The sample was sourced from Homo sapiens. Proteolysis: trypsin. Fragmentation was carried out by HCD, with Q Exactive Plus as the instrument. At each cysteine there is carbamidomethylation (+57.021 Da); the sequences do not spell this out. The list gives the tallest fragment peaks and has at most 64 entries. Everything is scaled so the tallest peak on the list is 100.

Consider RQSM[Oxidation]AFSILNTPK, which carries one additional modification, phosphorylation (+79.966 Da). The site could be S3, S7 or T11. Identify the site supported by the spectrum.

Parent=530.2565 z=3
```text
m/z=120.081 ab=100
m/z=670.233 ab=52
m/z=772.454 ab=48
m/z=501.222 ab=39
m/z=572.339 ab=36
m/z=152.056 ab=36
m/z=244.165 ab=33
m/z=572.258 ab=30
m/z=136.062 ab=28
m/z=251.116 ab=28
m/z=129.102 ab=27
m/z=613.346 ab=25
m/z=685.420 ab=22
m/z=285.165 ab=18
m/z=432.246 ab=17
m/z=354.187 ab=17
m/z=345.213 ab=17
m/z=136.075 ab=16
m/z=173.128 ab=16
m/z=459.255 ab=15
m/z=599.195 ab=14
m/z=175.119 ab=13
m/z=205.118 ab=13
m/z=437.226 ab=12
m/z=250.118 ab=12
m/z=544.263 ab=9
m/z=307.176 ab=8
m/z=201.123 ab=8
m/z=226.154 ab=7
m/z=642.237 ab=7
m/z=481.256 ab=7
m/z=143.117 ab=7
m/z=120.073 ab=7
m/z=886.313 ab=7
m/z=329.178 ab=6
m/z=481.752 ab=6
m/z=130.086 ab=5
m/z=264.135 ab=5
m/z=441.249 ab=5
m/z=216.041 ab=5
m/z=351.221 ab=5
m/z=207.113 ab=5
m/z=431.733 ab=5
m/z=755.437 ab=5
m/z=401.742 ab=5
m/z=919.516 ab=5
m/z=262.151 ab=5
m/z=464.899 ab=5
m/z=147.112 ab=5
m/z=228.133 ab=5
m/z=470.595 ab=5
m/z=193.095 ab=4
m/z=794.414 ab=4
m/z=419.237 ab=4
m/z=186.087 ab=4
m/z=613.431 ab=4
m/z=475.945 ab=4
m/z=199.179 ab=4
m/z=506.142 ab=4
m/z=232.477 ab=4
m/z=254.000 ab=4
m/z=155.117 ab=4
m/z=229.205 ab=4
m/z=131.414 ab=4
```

The site that agrees with b4 at 599.195, b5 at 670.233 and y7 at 772.454 is S3 and not S7. The ion evidence from y5 at 572.339, b5 at 670.233 and y7 at 772.454 matches a modified S3 and not a modification on T11. The modification is located at S3, i.e. RQS[Phospho]M[Oxidation]AFSILNTPK.

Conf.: near certain
Labelled peaks:
* 120.081 = F immonium
* 129.102 = y1-H2O
* 130.086 = y1-NH3
* 147.112 = y1
* 173.128 = int SI-CO
* 201.123 = int SI
* 226.154 = y2-H2O
* 228.133 = int LN
* 244.165 = y2
* 251.116 = b4-H3PO4 2+
* 285.165 = b2
* 329.178 = int LNT
* 345.213 = y3
* 354.187 = b3-H3PO4
* 441.249 = y4-H2O
* 459.255 = y4
* 501.222 = b4-H3PO4
* 572.258 = b5-H3PO4
* 572.339 = y5
* 599.195 = b4
* 642.237 = a5
* 670.233 = b5
* 685.420 = y6
* 755.437 = y7-NH3
* 772.454 = y7
* 886.313 = b7-H2O
* 919.516 = y8